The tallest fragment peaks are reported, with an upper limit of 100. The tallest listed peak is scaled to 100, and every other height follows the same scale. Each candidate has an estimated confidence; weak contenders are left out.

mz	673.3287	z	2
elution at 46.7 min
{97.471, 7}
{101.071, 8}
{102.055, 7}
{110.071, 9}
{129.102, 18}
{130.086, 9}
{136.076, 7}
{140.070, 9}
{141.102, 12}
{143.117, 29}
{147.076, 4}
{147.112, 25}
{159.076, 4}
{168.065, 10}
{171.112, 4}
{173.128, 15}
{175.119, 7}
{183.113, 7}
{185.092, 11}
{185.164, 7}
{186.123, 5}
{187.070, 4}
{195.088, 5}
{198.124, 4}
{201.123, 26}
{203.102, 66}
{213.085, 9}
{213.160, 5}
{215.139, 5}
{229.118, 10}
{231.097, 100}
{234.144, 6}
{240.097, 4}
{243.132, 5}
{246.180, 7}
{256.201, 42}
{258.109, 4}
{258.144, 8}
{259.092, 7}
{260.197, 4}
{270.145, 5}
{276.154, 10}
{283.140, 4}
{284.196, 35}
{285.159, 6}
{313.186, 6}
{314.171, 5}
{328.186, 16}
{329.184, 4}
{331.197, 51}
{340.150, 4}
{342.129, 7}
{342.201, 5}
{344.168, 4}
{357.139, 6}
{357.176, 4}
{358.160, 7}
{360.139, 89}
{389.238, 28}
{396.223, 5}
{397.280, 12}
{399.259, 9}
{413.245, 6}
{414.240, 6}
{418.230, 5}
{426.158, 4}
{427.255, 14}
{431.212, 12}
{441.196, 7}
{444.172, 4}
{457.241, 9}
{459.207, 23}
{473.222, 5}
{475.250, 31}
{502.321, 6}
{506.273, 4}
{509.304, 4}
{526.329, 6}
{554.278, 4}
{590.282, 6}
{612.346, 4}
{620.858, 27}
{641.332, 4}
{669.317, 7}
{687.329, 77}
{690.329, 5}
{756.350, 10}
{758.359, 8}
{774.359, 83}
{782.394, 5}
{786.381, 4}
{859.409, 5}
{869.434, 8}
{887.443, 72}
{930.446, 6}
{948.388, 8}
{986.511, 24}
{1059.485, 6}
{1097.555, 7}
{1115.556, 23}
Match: TEEVLSPDGSPSK - 0.99
Modifications: none
Intensity explained: 65%
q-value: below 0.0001
Protein match: Gamma-adducin (Add3, Q9QYB5)
Peaks accounted for: 102.06: Imm-E, 129.10: y1-H2O, 130.09: y1-NH3, 147.11: y1, 173.13: internal LS-CO, 183.11: internal LS-H2O, 185.09: internal SP, 185.16: internal VL-CO, 201.12: internal LS, 203.10: a2, 213.09: b2-H2O, 213.16: internal VL, 229.12: internal EV, 231.10: b2, 234.14: y2, 259.09: internal EE, 313.19: y3-H2O, 314.17: y3-NH3, 331.20: y3, 340.15: internal EEV-H2O, 342.13: b3-H2O, 342.20: internal EVL, 344.17: y7^2, 357.14: internal SPDG, 358.16: internal EEV, 360.14: b3, 418.23: y4, 431.21: a4, 441.20: b4-H2O, 457.24: y5-H2O, 459.21: b4, 475.25: y5, 554.28: b5-H2O, 590.28: y6, 669.32: y7-H2O, 687.33: y7, 756.35: y8-H2O, 774.36: y8, 869.43: y9-H2O, 887.44: y9, 986.51: y10, 1115.56: y11

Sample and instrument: Sample source (organism): Mus musculus. Enzyme: trypsin. Data were collected with HCD fragmentation on Q Exactive Plus.